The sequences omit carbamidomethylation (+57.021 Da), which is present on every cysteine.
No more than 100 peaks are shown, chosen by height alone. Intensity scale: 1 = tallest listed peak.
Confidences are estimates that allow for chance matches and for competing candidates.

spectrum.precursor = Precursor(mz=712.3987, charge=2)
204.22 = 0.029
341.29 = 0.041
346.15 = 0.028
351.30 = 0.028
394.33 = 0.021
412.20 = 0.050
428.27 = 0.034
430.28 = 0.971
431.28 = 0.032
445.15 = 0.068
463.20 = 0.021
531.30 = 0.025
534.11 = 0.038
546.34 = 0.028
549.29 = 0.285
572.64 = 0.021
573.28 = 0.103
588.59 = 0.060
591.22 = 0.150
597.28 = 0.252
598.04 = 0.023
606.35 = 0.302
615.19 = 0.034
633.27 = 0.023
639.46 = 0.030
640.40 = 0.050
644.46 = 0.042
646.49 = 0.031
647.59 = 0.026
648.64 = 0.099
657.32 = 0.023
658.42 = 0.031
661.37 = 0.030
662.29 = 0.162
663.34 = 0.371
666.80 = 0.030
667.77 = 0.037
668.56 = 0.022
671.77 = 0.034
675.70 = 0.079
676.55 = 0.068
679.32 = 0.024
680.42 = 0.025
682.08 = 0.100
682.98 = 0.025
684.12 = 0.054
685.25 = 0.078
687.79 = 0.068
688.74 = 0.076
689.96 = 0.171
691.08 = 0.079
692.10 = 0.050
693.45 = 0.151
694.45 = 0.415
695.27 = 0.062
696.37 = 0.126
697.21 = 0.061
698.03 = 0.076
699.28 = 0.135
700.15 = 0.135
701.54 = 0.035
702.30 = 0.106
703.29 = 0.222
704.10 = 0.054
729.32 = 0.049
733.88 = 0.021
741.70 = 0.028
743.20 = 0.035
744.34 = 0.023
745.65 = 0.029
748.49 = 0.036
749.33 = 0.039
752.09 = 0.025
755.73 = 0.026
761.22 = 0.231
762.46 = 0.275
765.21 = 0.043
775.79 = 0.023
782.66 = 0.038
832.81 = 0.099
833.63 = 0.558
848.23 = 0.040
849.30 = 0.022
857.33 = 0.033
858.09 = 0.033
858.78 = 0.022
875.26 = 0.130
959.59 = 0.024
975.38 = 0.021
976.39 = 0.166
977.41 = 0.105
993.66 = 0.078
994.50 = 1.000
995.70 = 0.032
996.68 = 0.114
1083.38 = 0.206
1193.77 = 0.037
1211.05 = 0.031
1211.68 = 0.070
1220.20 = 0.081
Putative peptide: IVQSYAVNLPEGK(+6.02), 99%
Monoisotopic mass: 1422.7814 Da
Mass error: +1.0 ppm
Observed mass: 1422.783 Da
Order taken from the database: I1-V2, L9-K13
Explained peaks:
| m/z | ion |
|---|---|
| 341.29 | b3 |
| 428.27 | b4 |
| 531.30 | y5-H2O |
| 549.29 | y5 |
| 573.28 | b5-H2O |
| 591.22 | b5 |
| 597.28 | y11-H2O++ |
| 606.35 | y11++ |
| 662.29 | b6 |
| 663.34 | y6 |
| 703.29 | precursor-H2O++ |
| 761.22 | b7 |
| 762.46 | y7 |
| 833.63 | y8 |
| 857.33 | b8-H2O |
| 875.26 | b8 |
| 996.68 | y9 |
| 1083.38 | y10 |
| 1211.68 | y11 |

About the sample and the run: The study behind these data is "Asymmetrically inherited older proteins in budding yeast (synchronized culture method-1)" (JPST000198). The analysed material came from Saccharomyces cerevisiae. Recorded for this sample: material: daughter cells; treatment: alpha-factor synchronization; time: one cell cycle after G1 release; fraction: fraction 11. enzyme=trypsin. These spectra were measured on LTQ Orbitrap. MS2 resolution: low (0.5 m/z tolerance).